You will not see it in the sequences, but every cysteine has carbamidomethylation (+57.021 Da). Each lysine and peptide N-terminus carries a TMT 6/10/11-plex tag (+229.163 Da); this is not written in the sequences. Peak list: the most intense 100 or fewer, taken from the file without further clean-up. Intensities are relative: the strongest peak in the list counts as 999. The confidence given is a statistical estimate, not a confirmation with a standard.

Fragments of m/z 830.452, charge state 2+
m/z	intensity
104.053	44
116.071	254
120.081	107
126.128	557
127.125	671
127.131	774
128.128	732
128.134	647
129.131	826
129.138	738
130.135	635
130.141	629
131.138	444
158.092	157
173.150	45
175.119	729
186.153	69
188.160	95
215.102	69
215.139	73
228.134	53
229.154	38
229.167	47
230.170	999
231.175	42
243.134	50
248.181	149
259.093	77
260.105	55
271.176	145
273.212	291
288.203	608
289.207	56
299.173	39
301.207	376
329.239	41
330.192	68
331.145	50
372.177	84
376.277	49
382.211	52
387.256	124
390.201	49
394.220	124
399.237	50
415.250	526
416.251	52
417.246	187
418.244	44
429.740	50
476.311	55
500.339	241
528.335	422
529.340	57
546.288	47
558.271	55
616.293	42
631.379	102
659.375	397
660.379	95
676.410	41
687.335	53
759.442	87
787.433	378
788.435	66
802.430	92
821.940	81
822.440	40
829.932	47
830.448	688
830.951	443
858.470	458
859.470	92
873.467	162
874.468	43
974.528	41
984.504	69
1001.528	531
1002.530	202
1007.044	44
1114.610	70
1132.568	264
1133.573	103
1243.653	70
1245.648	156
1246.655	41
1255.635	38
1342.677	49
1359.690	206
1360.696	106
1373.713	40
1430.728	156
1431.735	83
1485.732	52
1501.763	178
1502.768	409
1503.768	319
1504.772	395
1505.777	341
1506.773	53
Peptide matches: {"AGTEAQARETQLR": 0.99}
Mods: only the fixed ones | Calculated monoisotopic mass: 1658.8903 Da | Bond coverage: 6 of 12 | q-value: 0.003 | Protein: Plasmalemma vesicle-associated protein (Plvap, Q91VC4) | Measured neutral mass: 1658.889 Da | Order not fixed by the main ion series: G2-A5, R8-Q11
Fragment matches: reporter at 126.13 | reporter at 127.13 | reporter at 127.13 | reporter at 128.13 | reporter at 128.13 | reporter at 129.13 | reporter at 129.14 | reporter at 130.14 | reporter at 130.14 | reporter at 131.14 | y_1-NH3 at 158.09 | y_1 at 175.12 | tag ion at 230.17 | tag ion M+1 at 231.18 | y_2-NH3 at 271.18 | a_1 at 273.21 | y_2 at 288.20 | y_2 M+1 at 289.21 | b_1 at 301.21 | y_3-NH3 at 399.24 | b_5 at 659.38 | b_5 M+1 at 660.38 | b_6 at 787.43 | b_6 M+1 at 788.44 | y_6 at 802.43 | prec-NH3^2 at 821.94 | prec-NH3^2 M+1 at 822.44 | prec^2 at 830.45 | prec^2 M+1 at 830.95 | b_7 at 858.47 | b_7 M+1 at 859.47 | y_7 at 873.47 | y_7 M+1 at 874.47 | y_8-NH3 at 984.50 | y_8 at 1001.53 | y_8 M+1 at 1002.53 | y_12-NH3 at 1342.68 | y_12 at 1359.69 | y_12 M+1 at 1360.70 | b_12 at 1485.73

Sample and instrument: The analysed material came from Mus musculus. Recorded for this sample: strain: C57BL/6 background; material: tibialis anterior muscle; health: mixed: healthy and Duchenne muscular dystrophy models; time: 16 weeks of age; multiplexed genotypes: wild type, mdx, mdx52 (3 mice each). The digest was prepared with trypsin. Tandem mass spectra were obtained on Q Exactive by means of HCD fragmentation.